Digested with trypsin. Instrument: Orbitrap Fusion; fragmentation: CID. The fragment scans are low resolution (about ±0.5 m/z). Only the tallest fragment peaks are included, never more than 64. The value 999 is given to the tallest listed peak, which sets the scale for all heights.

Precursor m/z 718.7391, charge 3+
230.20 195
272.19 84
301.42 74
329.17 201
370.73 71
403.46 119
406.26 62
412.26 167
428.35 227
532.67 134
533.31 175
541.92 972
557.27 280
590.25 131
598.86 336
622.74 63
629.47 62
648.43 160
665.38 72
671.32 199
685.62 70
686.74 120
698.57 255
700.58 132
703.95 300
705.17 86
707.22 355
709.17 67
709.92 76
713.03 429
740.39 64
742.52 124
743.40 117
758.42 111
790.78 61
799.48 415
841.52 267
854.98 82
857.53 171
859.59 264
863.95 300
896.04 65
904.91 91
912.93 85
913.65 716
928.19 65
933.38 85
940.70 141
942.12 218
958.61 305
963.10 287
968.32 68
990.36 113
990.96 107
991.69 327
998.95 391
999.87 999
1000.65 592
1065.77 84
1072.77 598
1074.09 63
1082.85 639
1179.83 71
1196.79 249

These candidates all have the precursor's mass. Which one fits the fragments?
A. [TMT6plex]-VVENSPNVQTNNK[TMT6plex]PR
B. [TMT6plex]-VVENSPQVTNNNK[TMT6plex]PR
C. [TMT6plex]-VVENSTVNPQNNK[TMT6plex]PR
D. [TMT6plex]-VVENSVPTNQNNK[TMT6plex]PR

Choice C, [TMT6plex]-VVENSTVNPQNNK[TMT6plex]PR. The number of matched b and y ions is 19 for A, 19 for B, 24 for C and 16 for D.

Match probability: 0.99
Peak assignments: 541.92 is y7++; 913.65 is y14++; 1082.85 is y7+; 1072.77 is b8+; 713.03 is p-H2O+++; 799.48 is y12++; 598.86 is y8++; 958.61 is b7+; 863.95 is y13++; 557.27 is b3+; 841.52 is b6-H2O+; 859.59 is b6+; 1196.79 is y8+; 428.35 is b2+; 942.12 is b13++; 329.17 is b1+; 671.32 is b4+; 857.53 is y5+; 648.43 is y9++; 742.52 is y11++; 758.42 is b5+; 990.96 is b14++; 272.19 is y2+; 854.98 is y13-H2O++; 301.42 is a1+; 1179.83 is y8-NH3+; 740.39 is b5-H2O+; 629.47 is y3+